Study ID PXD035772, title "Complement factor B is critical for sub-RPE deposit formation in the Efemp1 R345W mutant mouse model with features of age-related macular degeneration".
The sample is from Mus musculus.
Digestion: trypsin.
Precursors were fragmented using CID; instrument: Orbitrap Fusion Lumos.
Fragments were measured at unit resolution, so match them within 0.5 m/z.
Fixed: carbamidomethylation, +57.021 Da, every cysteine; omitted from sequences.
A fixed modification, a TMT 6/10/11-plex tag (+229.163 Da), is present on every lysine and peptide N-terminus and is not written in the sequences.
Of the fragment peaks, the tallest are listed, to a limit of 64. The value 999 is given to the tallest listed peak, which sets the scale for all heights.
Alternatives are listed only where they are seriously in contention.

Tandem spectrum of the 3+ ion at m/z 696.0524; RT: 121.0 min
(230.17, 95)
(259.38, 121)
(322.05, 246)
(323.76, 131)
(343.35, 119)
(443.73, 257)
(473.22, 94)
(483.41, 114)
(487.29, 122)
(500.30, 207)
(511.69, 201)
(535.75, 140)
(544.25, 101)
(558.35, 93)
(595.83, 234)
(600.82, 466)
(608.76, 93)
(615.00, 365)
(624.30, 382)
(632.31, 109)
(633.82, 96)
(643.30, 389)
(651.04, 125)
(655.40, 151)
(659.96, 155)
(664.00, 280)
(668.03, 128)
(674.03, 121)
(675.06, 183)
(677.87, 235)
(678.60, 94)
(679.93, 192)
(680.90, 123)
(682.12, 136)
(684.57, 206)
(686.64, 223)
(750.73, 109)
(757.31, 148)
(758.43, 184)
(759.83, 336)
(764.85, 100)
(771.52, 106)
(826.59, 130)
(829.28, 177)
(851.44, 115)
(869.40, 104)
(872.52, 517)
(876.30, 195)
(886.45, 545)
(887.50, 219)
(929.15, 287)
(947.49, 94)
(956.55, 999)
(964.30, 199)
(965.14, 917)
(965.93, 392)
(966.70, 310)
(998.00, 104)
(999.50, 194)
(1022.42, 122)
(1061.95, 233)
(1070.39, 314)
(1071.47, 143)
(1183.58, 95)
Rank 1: LSGAQAELALQEESVRR (prob. 99%)
Molecular formula: C85[13C]4H153N26[15N]O30
Calculated mass: 2085.1381 Da
Mass error: -1.3 ppm
Protein match: Rootletin (Crocc, Q8CJ40)
Species: Mus musculus
Observed mass: 2085.135 Da
Ion assignments:
m/z 259.38: y4++
m/z 323.76: y5++
m/z 343.35: b1
m/z 487.29: b3
m/z 544.25: y9++
m/z 558.35: b4
m/z 600.82: y10++
m/z 757.31: b6 or y6-H2O
m/z 758.43: y6-NH3
m/z 764.85: y13++
m/z 829.28: y15++ or b14++
m/z 869.40: b7-NH3 or b15-H2O++
m/z 872.52: y16++
m/z 886.45: b7
m/z 887.50: b7 M+1
m/z 947.49: b16-H2O++
m/z 956.55: b16++
m/z 999.50: b8
m/z 1070.39: b9
m/z 1071.47: b9 M+1
m/z 1183.58: b10